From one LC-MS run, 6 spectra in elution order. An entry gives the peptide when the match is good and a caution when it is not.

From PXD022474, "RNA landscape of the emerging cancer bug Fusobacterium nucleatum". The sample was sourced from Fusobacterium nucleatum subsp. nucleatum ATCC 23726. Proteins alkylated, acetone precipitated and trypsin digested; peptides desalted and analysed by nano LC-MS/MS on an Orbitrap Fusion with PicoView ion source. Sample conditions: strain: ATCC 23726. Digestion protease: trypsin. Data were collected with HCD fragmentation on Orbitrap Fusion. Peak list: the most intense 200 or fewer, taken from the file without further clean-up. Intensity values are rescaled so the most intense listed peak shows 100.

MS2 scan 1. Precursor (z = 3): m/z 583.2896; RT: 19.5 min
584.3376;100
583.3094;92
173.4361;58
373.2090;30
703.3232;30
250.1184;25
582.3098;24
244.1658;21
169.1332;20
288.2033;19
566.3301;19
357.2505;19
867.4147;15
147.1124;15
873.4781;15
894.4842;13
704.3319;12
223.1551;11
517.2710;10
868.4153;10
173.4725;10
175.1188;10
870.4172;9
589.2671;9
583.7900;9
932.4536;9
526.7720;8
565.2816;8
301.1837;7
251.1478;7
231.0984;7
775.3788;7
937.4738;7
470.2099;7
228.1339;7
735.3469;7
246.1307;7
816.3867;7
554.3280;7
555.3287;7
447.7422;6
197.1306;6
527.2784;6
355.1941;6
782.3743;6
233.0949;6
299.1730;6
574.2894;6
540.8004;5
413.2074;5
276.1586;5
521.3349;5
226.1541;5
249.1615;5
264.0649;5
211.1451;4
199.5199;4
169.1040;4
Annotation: y1 147.1124 | y2-H2O 226.1541 | y2 244.1658 | y3 301.1837 | y5 589.2671 | y6 703.3232 | y6 13C 704.3319 | y7 816.3867 | b8 932.4536
Proposed sequence: LKTETETEINC(+57.02)QGPK - very likely
Calculated mass: 1746.8458 Da | Mass error: +0.7 ppm | Share of listed intensity explained: 14% | Bond coverage: 6 of 14 | Source protein: 1-phosphofructokinase (pfkB, D5RB97) | Neutral mass: 1746.847 Da

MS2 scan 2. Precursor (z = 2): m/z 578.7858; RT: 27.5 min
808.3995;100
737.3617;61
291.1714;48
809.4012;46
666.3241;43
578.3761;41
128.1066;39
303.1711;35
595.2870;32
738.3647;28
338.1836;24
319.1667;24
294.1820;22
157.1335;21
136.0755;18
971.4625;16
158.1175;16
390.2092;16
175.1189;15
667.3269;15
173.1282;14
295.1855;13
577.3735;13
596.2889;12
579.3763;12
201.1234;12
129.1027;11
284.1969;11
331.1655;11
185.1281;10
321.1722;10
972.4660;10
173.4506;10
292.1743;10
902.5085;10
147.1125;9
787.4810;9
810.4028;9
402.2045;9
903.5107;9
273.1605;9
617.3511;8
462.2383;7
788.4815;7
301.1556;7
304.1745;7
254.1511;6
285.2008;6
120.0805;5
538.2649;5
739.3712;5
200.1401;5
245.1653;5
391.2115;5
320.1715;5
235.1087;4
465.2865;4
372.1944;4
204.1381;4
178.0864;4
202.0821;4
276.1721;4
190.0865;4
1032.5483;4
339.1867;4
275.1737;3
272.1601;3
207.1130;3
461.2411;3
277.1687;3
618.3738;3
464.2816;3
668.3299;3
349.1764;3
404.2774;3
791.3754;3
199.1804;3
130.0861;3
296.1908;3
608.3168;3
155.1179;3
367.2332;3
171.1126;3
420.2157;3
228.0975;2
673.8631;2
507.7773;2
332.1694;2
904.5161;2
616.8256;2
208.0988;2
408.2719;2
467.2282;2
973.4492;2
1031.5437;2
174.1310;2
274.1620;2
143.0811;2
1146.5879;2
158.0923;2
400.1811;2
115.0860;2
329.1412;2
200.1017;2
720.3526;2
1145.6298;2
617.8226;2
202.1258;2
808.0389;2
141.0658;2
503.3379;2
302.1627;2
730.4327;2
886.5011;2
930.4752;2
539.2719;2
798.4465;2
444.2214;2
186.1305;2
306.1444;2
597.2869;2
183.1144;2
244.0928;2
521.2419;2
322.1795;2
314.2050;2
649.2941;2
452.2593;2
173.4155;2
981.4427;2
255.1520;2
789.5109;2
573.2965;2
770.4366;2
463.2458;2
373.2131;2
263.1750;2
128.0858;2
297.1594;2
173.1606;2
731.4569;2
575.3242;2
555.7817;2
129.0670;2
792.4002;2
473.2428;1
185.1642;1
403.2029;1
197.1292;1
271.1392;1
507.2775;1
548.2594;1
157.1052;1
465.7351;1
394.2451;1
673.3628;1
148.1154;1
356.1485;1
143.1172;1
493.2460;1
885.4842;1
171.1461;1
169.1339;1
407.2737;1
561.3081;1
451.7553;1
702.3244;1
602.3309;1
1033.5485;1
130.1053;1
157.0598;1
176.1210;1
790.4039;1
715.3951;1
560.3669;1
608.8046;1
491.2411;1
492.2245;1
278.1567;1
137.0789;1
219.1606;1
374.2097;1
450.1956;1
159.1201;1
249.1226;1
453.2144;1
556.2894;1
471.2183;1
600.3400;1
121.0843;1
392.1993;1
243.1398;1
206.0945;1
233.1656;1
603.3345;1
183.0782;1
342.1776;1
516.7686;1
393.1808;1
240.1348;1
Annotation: no ion series assigned
Proposed sequence: none found
Neutral mass: 1155.557 Da

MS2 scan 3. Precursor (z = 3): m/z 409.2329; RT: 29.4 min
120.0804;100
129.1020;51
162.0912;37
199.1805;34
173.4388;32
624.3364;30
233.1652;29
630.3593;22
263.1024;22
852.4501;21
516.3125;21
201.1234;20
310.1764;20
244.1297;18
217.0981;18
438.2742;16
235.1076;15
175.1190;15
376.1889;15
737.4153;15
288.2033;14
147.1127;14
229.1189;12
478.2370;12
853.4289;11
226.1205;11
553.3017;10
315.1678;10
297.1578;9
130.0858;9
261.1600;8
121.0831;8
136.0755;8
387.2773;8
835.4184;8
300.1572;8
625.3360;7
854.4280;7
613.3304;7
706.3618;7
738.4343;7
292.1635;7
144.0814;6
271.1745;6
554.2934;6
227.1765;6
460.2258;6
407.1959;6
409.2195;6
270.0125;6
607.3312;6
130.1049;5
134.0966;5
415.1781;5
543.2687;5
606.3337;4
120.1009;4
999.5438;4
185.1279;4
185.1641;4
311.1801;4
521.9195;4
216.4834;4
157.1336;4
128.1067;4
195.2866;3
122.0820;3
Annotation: imm F 120.0804 | imm F 13C 121.0831 | y1-H2O 129.1020 | y1-NH3 130.0858 | y1-H2O 13C 130.1049 | imm Y 136.0755 | y1 147.1127 | a2 199.1805 | b2 227.1765 | internal-DIA 300.1572 | y2 310.1764 | y2 13C 311.1801 | internal-ADK 315.1678 | internal-LFD 376.1889 | internal-DKY 407.1959 | y3 438.2742 | y4 553.3017 | y5-H2O 606.3337 | y5 624.3364 | y5 13C 625.3360 | y6 737.4153 | y7-NH3 835.4184 | y7 852.4501
Proposed sequence: ILFDIADKYK - near certain
Calculated mass: 1224.6754 Da | Mass error: +1.2 ppm | Share of listed intensity explained: 47% | Bond coverage: 8 of 9 | Source protein: tRNA-specific 2-thiouridylase MnmA (trmU, D5REZ2) | Neutral mass: 1224.677 Da

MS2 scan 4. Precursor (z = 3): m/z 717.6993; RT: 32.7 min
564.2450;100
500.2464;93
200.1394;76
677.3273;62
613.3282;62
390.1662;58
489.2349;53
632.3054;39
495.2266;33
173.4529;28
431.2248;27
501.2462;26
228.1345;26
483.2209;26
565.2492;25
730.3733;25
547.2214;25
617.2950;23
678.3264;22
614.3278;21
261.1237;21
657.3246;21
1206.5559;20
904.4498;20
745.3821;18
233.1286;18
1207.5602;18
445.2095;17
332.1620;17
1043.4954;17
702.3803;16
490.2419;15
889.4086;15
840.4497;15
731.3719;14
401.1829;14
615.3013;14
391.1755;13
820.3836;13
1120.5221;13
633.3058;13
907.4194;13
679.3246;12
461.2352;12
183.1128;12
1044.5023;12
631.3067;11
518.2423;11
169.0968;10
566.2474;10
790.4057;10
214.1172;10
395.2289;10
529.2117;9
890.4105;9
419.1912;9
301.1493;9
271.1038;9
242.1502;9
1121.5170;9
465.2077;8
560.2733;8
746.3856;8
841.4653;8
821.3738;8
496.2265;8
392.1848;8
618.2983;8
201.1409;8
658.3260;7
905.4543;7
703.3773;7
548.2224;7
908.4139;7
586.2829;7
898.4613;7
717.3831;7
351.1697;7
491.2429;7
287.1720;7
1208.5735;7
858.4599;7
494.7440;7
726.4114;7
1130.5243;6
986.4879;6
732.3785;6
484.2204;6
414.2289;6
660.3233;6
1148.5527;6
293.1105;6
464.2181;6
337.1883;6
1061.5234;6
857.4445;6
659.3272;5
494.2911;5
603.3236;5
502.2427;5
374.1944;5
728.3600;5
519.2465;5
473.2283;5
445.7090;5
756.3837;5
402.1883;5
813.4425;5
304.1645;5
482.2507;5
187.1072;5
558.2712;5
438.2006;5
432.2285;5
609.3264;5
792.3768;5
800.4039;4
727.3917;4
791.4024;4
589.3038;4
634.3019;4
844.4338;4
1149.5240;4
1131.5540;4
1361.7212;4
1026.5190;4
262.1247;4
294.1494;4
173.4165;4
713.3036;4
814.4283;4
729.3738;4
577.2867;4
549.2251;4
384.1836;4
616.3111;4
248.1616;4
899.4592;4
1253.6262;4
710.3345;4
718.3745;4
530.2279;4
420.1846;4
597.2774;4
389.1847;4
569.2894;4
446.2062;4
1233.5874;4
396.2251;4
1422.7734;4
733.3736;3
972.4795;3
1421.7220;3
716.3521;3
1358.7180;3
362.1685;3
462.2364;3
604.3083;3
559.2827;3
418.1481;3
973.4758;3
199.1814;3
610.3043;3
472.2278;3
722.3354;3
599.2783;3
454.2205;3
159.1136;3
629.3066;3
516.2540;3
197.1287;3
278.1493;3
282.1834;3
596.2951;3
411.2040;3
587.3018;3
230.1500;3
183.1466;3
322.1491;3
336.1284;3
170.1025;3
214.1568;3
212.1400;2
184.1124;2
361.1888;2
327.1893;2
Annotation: no ion series assigned
Proposed sequence: none found
Neutral mass: 2150.076 Da

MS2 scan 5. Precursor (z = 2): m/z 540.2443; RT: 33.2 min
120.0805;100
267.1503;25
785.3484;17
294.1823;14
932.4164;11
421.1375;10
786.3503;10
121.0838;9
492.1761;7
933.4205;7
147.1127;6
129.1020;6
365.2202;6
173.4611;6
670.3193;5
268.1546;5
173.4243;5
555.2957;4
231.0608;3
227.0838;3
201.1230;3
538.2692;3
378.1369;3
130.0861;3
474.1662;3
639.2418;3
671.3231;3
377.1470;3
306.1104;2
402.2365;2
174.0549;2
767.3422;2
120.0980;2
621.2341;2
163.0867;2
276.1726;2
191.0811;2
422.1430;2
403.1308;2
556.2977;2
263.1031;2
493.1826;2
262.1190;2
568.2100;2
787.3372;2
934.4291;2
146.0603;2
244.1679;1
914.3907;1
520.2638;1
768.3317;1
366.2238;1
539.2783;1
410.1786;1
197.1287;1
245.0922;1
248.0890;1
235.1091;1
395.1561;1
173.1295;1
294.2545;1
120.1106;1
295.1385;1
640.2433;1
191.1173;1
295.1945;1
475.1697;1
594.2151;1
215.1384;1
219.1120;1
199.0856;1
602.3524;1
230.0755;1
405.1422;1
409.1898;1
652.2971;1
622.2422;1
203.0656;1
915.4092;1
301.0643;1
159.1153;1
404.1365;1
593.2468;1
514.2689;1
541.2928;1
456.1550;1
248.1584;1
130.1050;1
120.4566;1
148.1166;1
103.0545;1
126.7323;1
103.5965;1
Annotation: no ion series assigned
Proposed sequence: not identified
Neutral mass: 1078.474 Da

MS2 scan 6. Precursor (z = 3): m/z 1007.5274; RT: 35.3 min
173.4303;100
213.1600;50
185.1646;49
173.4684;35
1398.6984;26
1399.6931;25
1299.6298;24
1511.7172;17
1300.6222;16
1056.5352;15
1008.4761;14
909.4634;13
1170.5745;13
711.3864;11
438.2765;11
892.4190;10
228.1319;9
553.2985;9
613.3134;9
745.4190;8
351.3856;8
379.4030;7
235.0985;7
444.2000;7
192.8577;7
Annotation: no ion series assigned
Proposed sequence: not identified
Neutral mass: 3019.560 Da